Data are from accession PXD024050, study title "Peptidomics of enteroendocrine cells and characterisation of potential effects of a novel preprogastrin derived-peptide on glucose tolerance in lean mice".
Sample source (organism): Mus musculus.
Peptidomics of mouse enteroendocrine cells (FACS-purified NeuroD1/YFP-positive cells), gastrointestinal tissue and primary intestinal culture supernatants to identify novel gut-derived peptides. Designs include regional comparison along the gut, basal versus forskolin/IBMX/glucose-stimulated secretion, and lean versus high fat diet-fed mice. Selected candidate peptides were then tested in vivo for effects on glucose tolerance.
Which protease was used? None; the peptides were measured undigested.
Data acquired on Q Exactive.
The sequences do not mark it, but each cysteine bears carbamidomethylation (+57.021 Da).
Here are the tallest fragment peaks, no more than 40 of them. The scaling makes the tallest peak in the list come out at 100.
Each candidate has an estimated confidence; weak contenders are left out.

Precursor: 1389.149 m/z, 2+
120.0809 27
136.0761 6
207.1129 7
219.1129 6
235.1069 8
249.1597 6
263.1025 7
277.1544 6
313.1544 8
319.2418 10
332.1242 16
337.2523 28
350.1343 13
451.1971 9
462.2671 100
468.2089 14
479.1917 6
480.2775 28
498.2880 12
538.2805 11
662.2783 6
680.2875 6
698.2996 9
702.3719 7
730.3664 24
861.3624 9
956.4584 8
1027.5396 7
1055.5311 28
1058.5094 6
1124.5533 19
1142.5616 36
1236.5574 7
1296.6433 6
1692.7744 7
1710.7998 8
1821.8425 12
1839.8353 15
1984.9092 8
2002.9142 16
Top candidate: FAVQFHPEVSPGPTDTEYLFDSFF (high)
Chemical formula: C133H177N27O39
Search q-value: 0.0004
Species: Mus musculus
Residues the ladder does not order: F1-A2, V3-H6, P7-E8, P11-G12, P13-T16, F20-S22
Fragment annotation: immonium F (120.0809), immonium Y (136.0761), internal-SF-CO (207.1129), b2 (219.1129), internal-SF (235.1069), internal-YL-CO (249.1597), internal-FD (263.1025), internal-YL (277.1544), y2 (313.1544), internal-FDS-H2O (332.1242), internal-FDS (350.1343), internal-PGPTD (468.2089), y5 (662.2783), a6 (702.3719), b6 (730.3664), b8 (956.4584), a9 (1027.5396), b9 (1055.5311), b19(2+) (1058.5094), b10-H2O (1124.5533), b10 (1142.5616), b12 (1296.6433), b16-H2O (1692.7744), b16 (1710.7998), y16 (1821.8425), b17 (1839.8353), b18-H2O (1984.9092), b18 (2002.9142)